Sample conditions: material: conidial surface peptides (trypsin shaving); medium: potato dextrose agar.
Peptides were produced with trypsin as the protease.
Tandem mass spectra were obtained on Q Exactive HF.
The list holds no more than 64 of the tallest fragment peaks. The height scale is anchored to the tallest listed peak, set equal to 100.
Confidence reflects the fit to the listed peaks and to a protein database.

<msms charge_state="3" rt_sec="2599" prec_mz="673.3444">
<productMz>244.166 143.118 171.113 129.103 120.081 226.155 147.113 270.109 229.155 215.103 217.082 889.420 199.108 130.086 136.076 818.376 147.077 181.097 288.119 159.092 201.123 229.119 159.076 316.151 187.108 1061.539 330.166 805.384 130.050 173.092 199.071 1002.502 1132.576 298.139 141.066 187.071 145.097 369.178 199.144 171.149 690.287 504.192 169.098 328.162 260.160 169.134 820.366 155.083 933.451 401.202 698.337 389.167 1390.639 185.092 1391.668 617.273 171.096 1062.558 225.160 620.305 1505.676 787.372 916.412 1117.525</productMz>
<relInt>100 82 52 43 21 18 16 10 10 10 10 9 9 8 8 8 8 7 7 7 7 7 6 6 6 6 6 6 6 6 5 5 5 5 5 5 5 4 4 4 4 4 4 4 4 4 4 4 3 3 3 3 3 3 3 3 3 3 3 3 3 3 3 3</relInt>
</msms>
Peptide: AVVDTATDLAKQGQNFDPK
Match probability: 90%
PTMs: none; Elemental formula: C87H140N24O31; Theoretical neutral mass: 2017.0116 Da; Backbone bonds with an ion: 8 of 18; Measured neutral mass: 2017.011 Da; Termini: one end was not made by the enzyme
Interpreted peaks:
- 147.113: y1 +K
- 244.166: y2 +P
- 620.305: y5 +NFD
- 805.384: y7 +GQ
- 933.451: y8 +Q
- 1061.539: y9 +K
- 1132.576: y10 +A
- 171.113: b2 +AV
- 129.103: y1-18
- 130.086: y1-17
- 226.155: y2-18
- 171.096: y3-18^2
- 787.372: y7-18
- 916.412: y8-17
- 143.118: a2
- 145.097: internal-TA-28
- 155.083: internal-TA-18
- 171.149: internal-VV-28
- 173.092: internal-TA
- 187.108: internal-VD-28
- 199.071: internal-DT-18
- 199.144: internal-VV
- 201.123: internal-DL-28
- 215.103: internal-VD
- 217.082: internal-DT
- 229.119: internal-DL
- 270.109: internal-DTA-18
- 288.119: internal-DTA
- 298.139: internal-VDT-18
- 316.151: internal-VDT
- 330.166: internal-TDL
- 389.167: internal-DTAT
- 401.202: internal-ATDL
- 120.081: imm(F)